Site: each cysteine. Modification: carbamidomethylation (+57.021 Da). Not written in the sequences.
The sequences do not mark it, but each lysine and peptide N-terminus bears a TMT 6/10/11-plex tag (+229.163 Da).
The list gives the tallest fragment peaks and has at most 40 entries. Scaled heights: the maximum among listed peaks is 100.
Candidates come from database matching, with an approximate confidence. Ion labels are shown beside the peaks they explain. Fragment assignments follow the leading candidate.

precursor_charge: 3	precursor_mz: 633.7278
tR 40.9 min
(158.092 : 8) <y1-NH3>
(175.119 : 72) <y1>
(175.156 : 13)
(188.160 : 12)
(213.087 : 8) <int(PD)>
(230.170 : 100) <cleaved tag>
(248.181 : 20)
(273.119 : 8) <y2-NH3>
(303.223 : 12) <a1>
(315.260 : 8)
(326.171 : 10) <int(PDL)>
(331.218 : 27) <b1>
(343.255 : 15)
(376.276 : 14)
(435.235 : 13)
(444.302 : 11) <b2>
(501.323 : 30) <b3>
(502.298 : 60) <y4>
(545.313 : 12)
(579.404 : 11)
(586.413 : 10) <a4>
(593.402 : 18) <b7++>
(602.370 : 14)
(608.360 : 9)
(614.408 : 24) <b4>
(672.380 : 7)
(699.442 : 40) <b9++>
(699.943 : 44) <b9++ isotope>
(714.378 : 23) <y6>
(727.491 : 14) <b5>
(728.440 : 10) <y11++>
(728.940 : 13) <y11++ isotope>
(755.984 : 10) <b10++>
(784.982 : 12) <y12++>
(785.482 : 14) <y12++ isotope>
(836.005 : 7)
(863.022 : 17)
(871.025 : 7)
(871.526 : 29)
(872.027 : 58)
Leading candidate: TIGILTKPDLVDR, probability 99%
Monoisotopic mass: 1898.1606 Da
Precursor mass error: +0.5 ppm
Bond coverage: 9 of 12
Order not fixed by the main ion series: T6-K7, P8-D9, V11-D12

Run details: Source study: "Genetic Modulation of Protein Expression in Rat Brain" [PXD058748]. Sample from Rattus norvegicus. Recorded for this sample: material: whole brain. Protease for the digest: trypsin. Instrument used: Orbitrap Fusion. Fragmentation used: HCD.